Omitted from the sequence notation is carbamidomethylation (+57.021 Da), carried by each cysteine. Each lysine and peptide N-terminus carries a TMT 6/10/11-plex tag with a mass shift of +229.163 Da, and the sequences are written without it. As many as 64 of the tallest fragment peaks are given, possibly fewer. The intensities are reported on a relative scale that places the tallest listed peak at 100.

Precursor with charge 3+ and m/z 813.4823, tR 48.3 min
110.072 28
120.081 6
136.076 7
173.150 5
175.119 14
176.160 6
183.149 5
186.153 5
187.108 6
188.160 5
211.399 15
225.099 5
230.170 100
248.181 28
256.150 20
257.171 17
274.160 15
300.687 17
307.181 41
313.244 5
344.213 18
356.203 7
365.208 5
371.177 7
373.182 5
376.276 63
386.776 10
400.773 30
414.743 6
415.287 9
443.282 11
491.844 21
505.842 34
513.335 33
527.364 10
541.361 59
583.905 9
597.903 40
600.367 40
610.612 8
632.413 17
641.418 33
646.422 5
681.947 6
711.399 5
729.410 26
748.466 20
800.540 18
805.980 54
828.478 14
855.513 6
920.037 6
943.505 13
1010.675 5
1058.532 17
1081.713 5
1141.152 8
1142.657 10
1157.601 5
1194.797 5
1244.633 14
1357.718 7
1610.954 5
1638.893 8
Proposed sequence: NVKPIALSVDDVESHK (confident)
Mods: only the fixed ones | Molecular formula: C100[13C]12H187N24[15N]3O32 | Calculated mass: 2437.4149 Da | Precursor error: +4.2 ppm | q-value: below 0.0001 | Order not shown by the fragments: P4-I5
Fragment annotation:
110.072 28 immonium H
120.081 6 ?
136.076 7 ?
173.150 5 ?
175.119 14 ?
176.160 6 ?
183.149 5 ?
186.153 5 ?
187.108 6 internal-SV
188.160 5 ?
211.399 15 ?
225.099 5 internal-SH
230.170 100 intact tag
248.181 28 ?
256.150 20 ?
257.171 17 y2 2+
274.160 15 ?
300.687 17 y3 2+
307.181 41 ?
313.244 5 ?
344.213 18 b1
356.203 7 y4-H2O 2+
365.208 5 y4 2+
371.177 7 ?
373.182 5 ?
376.276 63 y1
386.776 10 ?
400.773 30 b3 2+
414.743 6 y5 2+
415.287 9 a2
443.282 11 b2
491.844 21 ?
505.842 34 b5 2+
513.335 33 y2
527.364 10 ?
541.361 59 b6 2+
583.905 9 ?
597.903 40 b7 2+
600.367 40 y3
610.612 8 ?
632.413 17 b8-H2O 2+
641.418 33 b8 2+
646.422 5 ?
681.947 6 b9-H2O 2+
711.399 5 y4-H2O
729.410 26 y4
748.466 20 b10 2+
800.540 18 b3
805.980 54 b11 2+
828.478 14 y5
855.513 6 b12 2+
920.037 6 b13 2+
943.505 13 y6
1010.675 5 b5
1058.532 17 y7
1081.713 5 b6
1141.152 8 ?
1142.657 10 ?
1157.601 5 y8
1194.797 5 b7
1244.633 14 y9
1357.718 7 y10
1610.954 5 b11
1638.893 8 y13

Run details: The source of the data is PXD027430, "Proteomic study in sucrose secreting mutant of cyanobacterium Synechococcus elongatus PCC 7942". Material from Synechococcus elongatus PCC 7942 = FACHB-805 was analysed. The sample: strain: PCC 7942. Cleavage enzyme: trypsin. Mass spectrometer used: Q Exactive HF.